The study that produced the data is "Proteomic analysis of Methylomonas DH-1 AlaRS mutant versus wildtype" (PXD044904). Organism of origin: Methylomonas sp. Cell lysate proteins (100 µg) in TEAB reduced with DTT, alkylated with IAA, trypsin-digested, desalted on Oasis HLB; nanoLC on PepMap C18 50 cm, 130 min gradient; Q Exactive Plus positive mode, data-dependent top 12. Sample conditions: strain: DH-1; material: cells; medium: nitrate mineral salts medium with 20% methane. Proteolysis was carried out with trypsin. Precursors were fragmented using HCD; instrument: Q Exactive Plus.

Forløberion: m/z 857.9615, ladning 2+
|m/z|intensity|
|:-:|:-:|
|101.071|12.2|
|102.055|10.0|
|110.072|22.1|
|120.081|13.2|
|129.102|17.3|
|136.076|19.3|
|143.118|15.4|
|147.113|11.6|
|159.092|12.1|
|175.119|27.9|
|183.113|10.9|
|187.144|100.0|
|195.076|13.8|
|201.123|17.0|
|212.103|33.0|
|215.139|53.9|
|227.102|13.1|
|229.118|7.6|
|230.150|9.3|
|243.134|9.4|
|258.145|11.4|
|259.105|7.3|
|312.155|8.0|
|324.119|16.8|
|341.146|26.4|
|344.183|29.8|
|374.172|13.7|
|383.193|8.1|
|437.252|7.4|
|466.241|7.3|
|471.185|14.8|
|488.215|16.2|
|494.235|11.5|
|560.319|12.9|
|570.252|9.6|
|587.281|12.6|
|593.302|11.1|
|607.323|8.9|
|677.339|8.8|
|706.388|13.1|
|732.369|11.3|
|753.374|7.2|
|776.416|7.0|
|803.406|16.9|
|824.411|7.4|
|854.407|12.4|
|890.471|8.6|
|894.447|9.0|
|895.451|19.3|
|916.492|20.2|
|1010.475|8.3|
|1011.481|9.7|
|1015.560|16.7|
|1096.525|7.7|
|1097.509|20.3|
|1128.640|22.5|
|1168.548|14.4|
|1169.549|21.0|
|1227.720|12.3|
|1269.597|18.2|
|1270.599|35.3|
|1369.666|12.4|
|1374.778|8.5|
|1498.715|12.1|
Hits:
* NPEFVLVLAGDHIYK | firm, 99%
Molecular formula: C81H123N19O22
Error: -0.3 ppm
Cleavages seen: 10 of 14
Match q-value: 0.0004
Measured neutral mass: 1713.908 Da
Identified fragments: immonium E at 102.055 | immonium H at 110.072 | immonium F at 120.081 | y1-H2O at 129.102 | immonium Y at 136.076 | y1 at 147.113 | b2-NH3 at 195.076 | b2 at 212.103 | b3-NH3 at 324.119 | b3 at 341.146 | internal PEF at 374.172 | b4-NH3 at 471.185 | b4 at 488.215 | y4 at 560.319 | b5-NH3 at 570.252 | b5 at 587.281 | y6 at 732.369 | y7 at 803.406 | y8 at 916.492 | y9 at 1015.560 | y10 at 1128.640 | y11 at 1227.720 | y12 at 1374.778